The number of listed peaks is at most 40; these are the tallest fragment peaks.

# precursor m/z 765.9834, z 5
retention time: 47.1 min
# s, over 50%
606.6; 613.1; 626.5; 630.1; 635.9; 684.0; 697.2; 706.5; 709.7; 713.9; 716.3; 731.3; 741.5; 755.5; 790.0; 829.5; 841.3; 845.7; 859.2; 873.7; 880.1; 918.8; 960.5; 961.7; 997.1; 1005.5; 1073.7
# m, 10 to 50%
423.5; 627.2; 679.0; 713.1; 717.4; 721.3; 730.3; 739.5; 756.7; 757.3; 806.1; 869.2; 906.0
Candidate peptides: {"AVNDRFGIANGHVETVHSYTNDQNLIDNFHKGSR": "90%"}
Calculated monoisotopic mass: 3824.8367 Da
Precursor mass error: +11.5 ppm
Cleavages seen: 6 of 33
Precursor neutral mass: 3824.881 Da
Matched peaks: 627.2 = b12²⁺, 841.3 = b16²⁺, 845.7 = y7, 859.2 = y22³⁺, 873.7 = b8, 960.5 = y8, 1073.7 = y9

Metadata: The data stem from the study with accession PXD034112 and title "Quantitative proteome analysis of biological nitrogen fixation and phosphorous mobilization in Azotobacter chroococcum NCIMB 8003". Cells washed in phosphate buffer, sonicated, proteins precipitated with 2D Clean-Up kit, resuspended in urea buffer; label-free LC-MS/MS on Orbitrap Fusion. Recorded for this sample: organism: Azotobacter chroococcum; strain: NCIMB 8003; material: cells. Protease used: trypsin. For these measurements the instrument was Orbitrap Fusion and fragmentation was done by CID. Low-resolution MS/MS; allow 0.5 m/z on fragment masses.